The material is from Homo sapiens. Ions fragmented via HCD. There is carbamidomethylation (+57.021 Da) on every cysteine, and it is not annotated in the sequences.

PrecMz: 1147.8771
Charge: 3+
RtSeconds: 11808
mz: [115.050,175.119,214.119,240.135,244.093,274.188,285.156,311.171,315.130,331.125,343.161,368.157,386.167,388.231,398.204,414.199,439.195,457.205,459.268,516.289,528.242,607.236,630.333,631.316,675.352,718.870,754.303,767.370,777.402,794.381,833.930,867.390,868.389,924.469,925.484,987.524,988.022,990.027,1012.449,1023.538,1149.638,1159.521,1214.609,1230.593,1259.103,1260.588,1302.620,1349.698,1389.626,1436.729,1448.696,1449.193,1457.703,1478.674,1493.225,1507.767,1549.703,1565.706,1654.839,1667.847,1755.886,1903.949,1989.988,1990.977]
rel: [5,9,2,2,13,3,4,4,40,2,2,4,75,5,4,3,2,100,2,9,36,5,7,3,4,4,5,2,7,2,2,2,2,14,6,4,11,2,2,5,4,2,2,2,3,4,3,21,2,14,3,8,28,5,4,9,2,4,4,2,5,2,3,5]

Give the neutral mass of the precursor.
In daltons, 3440.609, from (m/z − 1.00728) × 3.

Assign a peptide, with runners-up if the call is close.
[Carbamyl]-AEAAAAPAAASGPNQMSFTFASPTQVFFNGANVR (confident, 99%)

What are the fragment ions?
b1+ = 115.050; y1+ = 175.119; int(NV) = 214.119; int(AAP) = 240.135; b2+ = 244.093; y2+ = 274.188; int(ANV) = 285.156; int(AAAP) = 311.171; b3+ = 315.130; int(EAAA) = 343.161; b4-H2O+ = 368.157; b4+ = 386.167; y3+ = 388.231; int(PAAAS) = 398.204; int(SPTQ) = 414.199; b5-H2O+ = 439.195; b5+ = 457.205; y4+ = 459.268; y5+ = 516.289; b6+ = 528.242; y6+ = 630.333; y12++ = 675.352; y13++ = 718.870; b9+ = 767.370; y7+ = 777.402; y8+ = 924.469; y9+ = 1023.538; y22++ = 1230.593; y23++ = 1259.103; y24++ = 1302.620; y12+ = 1349.698; y13+ = 1436.729; y28-H2O++ = 1448.696; y28-NH3++ = 1449.193; y28++ = 1457.703; y29++ = 1493.225; y14+ = 1507.767; y15+ = 1654.839; y16+ = 1755.886; y18+ = 1989.988; y18+ iso1 = 1990.977

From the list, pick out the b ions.
b1, b2, b3, b4, b5, b6 and b9.

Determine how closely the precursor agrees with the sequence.
Since the calculated m/z is 1147.8809, the error works out to -3.3 ppm.